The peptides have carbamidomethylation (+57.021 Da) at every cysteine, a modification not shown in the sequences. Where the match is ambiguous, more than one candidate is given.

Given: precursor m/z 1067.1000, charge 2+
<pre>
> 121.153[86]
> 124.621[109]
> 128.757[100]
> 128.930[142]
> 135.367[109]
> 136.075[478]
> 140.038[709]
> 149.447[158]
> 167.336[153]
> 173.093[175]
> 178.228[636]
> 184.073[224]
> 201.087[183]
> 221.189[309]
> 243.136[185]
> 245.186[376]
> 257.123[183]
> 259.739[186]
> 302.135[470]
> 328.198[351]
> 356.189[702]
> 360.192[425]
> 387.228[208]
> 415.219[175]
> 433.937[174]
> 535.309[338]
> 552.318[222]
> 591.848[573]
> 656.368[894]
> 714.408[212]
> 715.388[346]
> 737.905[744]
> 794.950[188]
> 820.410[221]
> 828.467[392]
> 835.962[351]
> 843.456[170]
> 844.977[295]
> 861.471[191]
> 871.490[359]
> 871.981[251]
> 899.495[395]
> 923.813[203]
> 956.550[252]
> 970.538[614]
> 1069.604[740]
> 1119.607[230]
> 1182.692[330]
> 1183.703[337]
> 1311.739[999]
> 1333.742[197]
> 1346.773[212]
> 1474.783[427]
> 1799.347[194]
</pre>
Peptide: VGAGAPVYLAAVLEYLTAEIL (99%)
Precursor mass error: +4.0 ppm; Explained intensity: 45%; Bond coverage: 11 of 20; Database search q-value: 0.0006; Precursor neutral mass: 2132.185 Da; Residues the ladder does not order: V1-A5, P6-V7, L16-E19
What each peak is: 136.075 = imm. Y | 245.186 = y2 | 257.123 = internal GAGA | 302.135 = internal TAE | 328.198 = a5 | 356.189 = b5 | 360.192 = internal PVY | 415.219 = internal LTAE | 552.318 = b7 | 715.388 = b8 | 828.467 = b9 | 899.495 = b10 | 970.538 = b11 | 1069.604 = b12 | 1182.692 = b13 | 1183.703 = b13 isotope | 1311.739 = b14 | 1474.783 = b15

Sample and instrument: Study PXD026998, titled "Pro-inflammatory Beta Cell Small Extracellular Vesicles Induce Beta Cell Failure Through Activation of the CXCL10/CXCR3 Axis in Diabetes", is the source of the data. The specimen is from Mus musculus. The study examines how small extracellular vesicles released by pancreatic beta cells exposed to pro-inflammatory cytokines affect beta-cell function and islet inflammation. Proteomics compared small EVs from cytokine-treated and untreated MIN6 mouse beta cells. Conditions of this sample: strain: MIN6; material: small extracellular vesicles from beta cells. The peptides come from proteins digested with trypsin. Note that the data were acquired on Orbitrap Fusion Lumos with HCD fragmentation.